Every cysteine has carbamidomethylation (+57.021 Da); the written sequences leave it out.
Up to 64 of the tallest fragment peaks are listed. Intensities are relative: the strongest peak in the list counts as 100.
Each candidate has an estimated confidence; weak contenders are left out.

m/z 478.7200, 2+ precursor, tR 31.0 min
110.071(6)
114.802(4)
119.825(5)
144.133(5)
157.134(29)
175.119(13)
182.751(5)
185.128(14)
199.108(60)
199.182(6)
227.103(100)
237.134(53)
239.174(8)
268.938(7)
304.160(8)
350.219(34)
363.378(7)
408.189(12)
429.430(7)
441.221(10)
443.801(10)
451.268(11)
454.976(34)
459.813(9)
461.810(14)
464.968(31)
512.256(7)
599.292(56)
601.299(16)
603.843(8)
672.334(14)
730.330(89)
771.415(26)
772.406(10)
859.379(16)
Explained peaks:
175.119  y1 +R
304.160  y2 +E
441.221  y3 +H
512.256  y4 +A
599.292  y5 +S
730.330  y6 +M
859.379  y7 +E
227.103  b2 +PE
199.108  a2
110.071  immonium H
Putative peptide: PEMSAHER (good)
Chemical formula: C38H61N13O14S
Precursor mass error: +7.6 ppm
Intensity explained: 49%
Protein: Dynactin subunit 1 (DCTN1, Q14203)
Protein positions: 690-697
Organism: Homo sapiens
Observed mass: 955.425 Da
Order taken from the database: none

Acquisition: The sample derives from Homo sapiens. Which fragmentation method? HCD.